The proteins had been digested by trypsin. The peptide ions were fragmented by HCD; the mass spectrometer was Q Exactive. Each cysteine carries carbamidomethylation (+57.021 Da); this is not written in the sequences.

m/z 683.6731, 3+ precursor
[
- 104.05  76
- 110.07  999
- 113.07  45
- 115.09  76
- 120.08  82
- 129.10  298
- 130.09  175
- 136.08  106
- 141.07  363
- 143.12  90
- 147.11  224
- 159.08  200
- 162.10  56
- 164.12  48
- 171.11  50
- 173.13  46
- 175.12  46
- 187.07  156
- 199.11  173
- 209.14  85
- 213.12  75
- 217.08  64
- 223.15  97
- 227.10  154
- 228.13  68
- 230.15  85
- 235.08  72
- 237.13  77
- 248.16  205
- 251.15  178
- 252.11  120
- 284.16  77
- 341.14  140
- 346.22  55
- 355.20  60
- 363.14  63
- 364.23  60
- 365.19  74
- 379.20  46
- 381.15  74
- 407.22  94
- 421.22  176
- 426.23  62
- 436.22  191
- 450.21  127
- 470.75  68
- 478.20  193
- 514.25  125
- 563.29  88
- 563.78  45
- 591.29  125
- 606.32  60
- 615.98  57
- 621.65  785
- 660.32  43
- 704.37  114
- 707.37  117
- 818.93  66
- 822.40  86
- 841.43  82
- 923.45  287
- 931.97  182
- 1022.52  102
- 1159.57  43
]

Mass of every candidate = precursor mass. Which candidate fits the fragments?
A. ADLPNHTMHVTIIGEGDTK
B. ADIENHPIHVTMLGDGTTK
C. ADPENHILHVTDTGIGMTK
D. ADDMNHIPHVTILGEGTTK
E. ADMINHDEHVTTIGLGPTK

Choose C, ADPENHILHVTDTGIGMTK.

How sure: firm
Explained peaks: 104.05 imm M; 110.07 imm H; 129.10 y1-H2O; 130.09 y1-NH3; 143.12 internal GI-CO; 147.11 y1; 159.08 a2; 171.11 internal GI; 187.07 b2; 199.11 internal PE-CO; 209.14 internal HV-CO; 217.08 internal TD; 223.15 internal HI-CO; 227.10 internal PE; 228.13 internal GIG; 230.15 y2-H2O; 237.13 internal HV; 248.16 y2; 251.15 internal HI; 252.11 internal NH; 341.14 internal PEN; 363.14 internal ENH-H2O; 364.23 internal HIL; 365.19 internal NHI; 379.20 y3; 381.15 internal ENH; 436.22 y4; 478.20 internal PENH; 514.25 b9²⁺; 563.78 b10²⁺; 591.29 internal PENHI; 606.32 y6; 621.65 y17³⁺; 704.37 internal PENHIL; 707.37 y7; 818.93 y15²⁺; 822.40 y8; 923.45 y9; 931.97 y17²⁺; 1022.52 y10; 1159.57 y11